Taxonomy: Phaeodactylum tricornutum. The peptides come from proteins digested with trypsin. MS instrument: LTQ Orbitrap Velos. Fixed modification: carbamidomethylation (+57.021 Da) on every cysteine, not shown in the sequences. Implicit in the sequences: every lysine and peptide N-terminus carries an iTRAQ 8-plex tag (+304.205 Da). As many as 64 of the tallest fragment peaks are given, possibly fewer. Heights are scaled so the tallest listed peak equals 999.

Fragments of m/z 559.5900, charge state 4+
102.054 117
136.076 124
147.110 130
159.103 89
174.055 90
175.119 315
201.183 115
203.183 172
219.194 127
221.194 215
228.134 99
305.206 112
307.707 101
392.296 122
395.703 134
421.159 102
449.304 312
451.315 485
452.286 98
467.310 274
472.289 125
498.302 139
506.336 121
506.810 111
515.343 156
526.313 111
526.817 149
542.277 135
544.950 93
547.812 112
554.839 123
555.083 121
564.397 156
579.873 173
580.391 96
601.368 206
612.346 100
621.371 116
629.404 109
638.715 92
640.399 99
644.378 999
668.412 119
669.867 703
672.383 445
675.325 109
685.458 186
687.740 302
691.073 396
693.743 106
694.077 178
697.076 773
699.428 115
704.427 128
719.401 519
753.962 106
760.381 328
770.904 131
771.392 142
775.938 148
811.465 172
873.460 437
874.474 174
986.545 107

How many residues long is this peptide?
Length: 14 residues.

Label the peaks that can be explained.
y1: 175.12
y4: 515.34
y5²⁺: 307.71
y6: 685.46
y8²⁺: 449.30
y9²⁺: 506.81
y13³⁺: 601.37
b3²⁺: 498.30
b4²⁺: 554.84
b5²⁺: 612.35
b6²⁺: 669.87
b7²⁺: 719.40
b8²⁺: 775.94
b9²⁺: 811.47
b13³⁺: 687.74
y6-NH3: 668.41
p-H2O⁴⁺: 555.08
imm. E: 102.05

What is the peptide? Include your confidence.
EKEIDDVIAVLARR
Reliability: 99%

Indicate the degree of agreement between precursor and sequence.
Computed m/z 559.5875, giving +4.5 ppm error.